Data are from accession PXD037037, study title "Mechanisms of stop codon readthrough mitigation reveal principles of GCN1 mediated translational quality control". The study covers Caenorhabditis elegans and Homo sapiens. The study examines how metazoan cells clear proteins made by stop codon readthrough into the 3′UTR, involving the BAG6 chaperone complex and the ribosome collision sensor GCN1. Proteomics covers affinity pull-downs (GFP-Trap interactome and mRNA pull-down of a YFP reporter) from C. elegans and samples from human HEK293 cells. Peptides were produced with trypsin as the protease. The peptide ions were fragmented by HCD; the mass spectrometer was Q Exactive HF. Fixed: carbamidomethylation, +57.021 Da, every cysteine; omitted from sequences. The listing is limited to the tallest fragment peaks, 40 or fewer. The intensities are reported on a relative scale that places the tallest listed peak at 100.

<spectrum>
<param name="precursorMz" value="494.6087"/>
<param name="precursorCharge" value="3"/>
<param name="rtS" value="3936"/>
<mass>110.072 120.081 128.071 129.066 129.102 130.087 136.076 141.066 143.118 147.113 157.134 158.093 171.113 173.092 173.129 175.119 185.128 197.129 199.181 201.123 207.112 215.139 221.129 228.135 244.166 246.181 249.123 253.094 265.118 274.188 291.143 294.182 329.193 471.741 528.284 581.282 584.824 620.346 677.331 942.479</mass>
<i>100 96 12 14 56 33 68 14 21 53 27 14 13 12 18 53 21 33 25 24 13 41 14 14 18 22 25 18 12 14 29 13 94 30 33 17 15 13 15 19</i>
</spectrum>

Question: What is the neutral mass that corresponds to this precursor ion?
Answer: It comes to 1480.804 Da, via (m/z − 1.00728) × 3.

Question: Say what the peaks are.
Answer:
mz,ion
147.113,y1
244.166,y2
942.479,y8
471.741,y8 2+
528.284,y9 2+
584.824,y10 2+
620.346,y11 2+
129.102,y1-H2O
130.087,y1-NH3
215.139,a2

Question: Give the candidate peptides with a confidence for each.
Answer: ELALINAENRNPK (confident)

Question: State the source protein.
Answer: RNA-binding protein RO60 (rop-1, Q27274, Caenorhabditis elegans), residues 123 to 135.